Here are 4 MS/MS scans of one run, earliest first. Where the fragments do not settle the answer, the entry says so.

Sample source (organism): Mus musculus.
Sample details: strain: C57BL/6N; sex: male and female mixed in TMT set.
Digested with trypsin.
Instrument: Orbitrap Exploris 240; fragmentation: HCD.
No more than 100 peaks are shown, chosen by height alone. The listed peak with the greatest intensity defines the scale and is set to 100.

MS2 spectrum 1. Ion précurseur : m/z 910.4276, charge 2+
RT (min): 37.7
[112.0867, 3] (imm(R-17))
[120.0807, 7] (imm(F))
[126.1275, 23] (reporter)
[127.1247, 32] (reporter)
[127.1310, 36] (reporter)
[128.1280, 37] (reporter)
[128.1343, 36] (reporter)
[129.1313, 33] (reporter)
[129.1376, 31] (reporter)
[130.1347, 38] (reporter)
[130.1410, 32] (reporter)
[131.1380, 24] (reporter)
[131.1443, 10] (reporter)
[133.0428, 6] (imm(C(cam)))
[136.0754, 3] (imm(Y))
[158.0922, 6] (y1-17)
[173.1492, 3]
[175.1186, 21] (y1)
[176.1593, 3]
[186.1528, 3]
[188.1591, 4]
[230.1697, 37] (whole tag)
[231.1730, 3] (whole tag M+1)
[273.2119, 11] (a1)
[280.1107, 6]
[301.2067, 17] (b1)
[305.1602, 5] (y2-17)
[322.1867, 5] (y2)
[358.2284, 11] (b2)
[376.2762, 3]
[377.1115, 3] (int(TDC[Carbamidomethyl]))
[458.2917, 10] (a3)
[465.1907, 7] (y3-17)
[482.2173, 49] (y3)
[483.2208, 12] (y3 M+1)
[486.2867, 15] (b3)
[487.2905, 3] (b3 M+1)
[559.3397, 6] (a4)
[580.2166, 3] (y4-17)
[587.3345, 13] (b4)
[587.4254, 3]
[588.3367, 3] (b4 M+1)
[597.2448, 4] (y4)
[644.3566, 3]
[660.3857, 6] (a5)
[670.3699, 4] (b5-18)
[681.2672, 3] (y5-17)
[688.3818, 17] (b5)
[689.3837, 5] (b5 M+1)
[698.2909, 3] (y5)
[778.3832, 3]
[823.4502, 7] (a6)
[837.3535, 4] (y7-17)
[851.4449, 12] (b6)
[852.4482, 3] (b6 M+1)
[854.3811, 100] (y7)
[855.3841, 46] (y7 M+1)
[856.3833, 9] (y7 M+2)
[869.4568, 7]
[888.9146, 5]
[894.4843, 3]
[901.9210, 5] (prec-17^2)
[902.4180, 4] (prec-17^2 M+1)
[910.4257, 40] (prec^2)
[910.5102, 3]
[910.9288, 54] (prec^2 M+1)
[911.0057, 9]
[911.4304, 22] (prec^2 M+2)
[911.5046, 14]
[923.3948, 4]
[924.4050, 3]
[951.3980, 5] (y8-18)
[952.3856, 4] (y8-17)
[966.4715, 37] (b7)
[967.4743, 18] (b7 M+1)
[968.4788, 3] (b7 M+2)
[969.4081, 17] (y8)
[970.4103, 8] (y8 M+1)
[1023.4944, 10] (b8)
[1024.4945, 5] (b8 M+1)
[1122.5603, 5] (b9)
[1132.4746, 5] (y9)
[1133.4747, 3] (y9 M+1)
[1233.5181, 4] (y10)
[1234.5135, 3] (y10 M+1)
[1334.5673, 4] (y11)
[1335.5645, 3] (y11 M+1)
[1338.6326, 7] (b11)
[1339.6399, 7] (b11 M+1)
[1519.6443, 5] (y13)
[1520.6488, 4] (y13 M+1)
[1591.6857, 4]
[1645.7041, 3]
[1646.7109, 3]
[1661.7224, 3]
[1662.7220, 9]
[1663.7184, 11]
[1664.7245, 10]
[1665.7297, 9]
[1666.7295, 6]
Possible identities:
1) [TMT6plex]-AGQTTYN[Deamidated]GVTDC[Carbamidomethyl]FR (0.99)

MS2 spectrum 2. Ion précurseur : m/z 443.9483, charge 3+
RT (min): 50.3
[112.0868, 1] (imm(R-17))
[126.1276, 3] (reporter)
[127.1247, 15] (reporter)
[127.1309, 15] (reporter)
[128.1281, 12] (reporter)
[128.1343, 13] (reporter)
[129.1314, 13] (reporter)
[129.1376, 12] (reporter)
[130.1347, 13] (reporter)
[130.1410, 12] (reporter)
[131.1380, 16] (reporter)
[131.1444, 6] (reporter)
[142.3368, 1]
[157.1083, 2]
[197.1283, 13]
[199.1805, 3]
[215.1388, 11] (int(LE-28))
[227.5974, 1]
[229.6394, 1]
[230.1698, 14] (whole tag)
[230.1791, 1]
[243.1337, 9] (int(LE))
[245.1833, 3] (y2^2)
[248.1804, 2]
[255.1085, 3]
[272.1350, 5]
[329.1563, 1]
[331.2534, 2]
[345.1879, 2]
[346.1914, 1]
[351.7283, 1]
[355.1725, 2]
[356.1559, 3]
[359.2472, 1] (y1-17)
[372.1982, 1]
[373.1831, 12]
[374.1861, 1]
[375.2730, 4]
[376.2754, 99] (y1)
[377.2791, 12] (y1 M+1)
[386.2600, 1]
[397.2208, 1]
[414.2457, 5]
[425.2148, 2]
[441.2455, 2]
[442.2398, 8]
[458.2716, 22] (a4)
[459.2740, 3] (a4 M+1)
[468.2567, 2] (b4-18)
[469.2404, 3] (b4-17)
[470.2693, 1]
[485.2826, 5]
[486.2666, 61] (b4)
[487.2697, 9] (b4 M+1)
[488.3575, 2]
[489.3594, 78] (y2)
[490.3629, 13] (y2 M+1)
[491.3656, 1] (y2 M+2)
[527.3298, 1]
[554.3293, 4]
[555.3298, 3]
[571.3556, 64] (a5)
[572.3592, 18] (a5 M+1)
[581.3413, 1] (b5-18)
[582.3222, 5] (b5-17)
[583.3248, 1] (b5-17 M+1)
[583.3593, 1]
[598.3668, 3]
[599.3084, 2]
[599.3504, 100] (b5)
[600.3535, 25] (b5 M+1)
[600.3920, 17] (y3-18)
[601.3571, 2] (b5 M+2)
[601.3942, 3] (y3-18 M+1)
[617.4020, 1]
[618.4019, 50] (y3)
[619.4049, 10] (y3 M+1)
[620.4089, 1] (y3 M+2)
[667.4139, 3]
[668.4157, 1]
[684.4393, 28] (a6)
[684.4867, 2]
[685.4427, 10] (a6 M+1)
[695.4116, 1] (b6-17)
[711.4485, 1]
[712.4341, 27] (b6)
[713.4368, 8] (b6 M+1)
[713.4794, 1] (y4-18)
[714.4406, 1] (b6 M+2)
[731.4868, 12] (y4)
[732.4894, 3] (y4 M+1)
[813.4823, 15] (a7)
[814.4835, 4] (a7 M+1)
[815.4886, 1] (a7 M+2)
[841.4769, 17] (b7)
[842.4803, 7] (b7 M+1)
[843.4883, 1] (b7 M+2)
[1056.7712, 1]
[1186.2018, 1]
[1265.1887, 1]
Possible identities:
1) SRLELLELK[TMT6plex] (0.65)
2) SRELLLELK[TMT6plex] (0.30)

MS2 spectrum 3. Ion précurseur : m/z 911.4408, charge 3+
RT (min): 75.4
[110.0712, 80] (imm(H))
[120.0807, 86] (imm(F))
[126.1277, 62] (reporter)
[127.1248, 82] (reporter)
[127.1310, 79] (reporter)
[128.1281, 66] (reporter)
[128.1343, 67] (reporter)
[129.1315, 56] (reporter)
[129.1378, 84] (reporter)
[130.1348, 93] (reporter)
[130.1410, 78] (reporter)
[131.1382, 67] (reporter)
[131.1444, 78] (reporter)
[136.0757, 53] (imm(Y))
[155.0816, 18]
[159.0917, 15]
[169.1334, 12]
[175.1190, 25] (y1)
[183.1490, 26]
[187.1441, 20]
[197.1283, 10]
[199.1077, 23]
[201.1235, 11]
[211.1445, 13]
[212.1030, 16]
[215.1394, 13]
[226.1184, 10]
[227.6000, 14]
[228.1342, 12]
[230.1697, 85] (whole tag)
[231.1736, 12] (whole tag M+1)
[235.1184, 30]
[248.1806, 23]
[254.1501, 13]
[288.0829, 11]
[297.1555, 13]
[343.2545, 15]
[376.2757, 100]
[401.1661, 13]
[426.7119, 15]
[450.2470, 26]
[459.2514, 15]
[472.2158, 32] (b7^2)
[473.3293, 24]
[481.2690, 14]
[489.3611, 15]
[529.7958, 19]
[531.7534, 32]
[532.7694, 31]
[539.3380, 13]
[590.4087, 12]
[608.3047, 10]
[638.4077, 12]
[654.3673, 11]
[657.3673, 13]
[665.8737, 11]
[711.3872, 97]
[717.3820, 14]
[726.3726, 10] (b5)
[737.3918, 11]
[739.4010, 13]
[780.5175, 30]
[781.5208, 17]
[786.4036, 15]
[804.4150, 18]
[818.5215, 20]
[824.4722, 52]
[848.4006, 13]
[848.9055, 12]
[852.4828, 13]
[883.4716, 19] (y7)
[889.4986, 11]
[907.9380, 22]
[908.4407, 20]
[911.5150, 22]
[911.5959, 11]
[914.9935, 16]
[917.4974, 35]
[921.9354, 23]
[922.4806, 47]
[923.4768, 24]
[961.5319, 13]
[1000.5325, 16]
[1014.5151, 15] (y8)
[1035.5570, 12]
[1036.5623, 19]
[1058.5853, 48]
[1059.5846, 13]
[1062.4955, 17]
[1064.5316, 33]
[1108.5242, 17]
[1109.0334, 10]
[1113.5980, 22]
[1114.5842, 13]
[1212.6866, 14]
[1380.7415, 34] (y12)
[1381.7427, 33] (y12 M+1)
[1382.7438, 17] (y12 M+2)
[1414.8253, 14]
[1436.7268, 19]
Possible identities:
1) [TMT6plex]-SHGSQC[Carbamidomethyl]GFC[Carbamidomethyl]TPGIVMSMYTLLR selected as M+1 (0.90)

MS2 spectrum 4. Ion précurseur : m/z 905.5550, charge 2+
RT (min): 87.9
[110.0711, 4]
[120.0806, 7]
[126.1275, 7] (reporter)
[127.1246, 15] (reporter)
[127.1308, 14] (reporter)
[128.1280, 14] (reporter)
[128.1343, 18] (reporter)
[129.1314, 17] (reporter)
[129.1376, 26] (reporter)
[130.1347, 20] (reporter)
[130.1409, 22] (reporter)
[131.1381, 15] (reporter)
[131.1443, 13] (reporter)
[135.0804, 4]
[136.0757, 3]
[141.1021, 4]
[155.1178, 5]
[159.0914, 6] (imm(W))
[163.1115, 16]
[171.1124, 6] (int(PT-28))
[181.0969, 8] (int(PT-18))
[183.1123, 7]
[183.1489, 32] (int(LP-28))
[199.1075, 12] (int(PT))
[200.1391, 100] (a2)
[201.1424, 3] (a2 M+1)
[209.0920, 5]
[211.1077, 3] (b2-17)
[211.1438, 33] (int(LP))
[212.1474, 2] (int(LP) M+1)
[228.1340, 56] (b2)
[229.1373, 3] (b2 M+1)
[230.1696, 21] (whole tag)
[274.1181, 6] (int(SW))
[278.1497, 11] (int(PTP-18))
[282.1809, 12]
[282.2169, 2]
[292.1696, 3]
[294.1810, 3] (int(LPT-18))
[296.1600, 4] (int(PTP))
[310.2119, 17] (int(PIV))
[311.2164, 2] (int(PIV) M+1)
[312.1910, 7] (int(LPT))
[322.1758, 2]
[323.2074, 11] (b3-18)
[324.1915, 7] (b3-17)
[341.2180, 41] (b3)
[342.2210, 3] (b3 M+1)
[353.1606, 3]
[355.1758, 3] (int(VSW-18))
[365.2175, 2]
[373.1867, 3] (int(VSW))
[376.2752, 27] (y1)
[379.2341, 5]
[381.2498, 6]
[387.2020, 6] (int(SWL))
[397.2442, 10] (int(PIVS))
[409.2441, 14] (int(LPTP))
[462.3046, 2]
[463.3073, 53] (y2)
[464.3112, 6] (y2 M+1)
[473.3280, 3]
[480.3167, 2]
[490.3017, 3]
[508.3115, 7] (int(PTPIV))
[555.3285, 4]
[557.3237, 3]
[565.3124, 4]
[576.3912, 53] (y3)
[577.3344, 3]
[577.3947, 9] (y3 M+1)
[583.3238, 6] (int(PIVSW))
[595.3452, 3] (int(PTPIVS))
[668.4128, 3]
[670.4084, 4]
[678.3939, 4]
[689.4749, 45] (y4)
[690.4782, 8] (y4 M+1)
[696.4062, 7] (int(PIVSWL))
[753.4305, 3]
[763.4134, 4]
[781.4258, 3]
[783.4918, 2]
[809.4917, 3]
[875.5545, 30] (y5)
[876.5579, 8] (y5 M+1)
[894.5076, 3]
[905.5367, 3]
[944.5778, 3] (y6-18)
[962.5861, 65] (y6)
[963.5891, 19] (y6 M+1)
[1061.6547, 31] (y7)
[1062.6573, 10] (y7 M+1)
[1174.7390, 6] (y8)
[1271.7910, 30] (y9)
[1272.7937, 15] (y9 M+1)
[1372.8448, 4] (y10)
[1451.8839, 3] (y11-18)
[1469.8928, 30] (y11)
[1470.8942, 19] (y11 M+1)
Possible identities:
1) NLLPTPIVSWLISK[TMT6plex] (0.99)